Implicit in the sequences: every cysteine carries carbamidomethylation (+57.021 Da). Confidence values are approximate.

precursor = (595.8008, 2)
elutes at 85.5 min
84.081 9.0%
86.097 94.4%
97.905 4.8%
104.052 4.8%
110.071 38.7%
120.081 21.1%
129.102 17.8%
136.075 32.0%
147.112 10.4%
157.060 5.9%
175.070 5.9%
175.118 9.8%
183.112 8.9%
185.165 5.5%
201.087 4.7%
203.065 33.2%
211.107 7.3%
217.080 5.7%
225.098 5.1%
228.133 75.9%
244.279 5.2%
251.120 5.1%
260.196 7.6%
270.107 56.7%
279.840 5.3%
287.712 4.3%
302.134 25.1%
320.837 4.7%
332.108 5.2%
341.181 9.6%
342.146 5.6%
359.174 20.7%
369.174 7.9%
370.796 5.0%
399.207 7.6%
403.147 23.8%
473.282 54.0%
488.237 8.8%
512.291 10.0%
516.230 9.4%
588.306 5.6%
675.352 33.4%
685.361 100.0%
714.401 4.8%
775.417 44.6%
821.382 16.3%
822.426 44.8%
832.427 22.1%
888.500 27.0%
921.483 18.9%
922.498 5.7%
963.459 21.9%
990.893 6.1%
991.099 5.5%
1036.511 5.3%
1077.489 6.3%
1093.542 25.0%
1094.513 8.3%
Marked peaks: 175.12 = y1 +R | 473.28 = y5 | 588.31 = y6 +D | 685.36 = y7 +P | 832.43 = y8 +F | 228.13 = b2 +LN | 359.17 = b3 +M | 211.11 = b2-NH3 | 342.15 = b3-NH3 | 270.11 = int PDG | 86.10 = imm. L/I | 104.05 = imm. M | 120.08 = imm. F
Leading candidate: LNMFPDGGIAR
Confidence: very high
PTMs: none | Precursor error: -3.6 ppm | Cleavages seen: 6 of 10 | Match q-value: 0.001 | Stretches of unproven order: L1-N2, G7-A10

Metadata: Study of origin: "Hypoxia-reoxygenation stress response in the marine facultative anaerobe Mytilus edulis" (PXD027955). The sample was prepared from Mytilus edulis. Experimental condition: material: digestive gland mitochondria; extract: phosphoprotein enrichment; treatment: hypoxia-reoxygenation (10 min anoxia, 15 min reoxygenation). Protease for the digest: trypsin. Analysis was carried out on Q Exactive.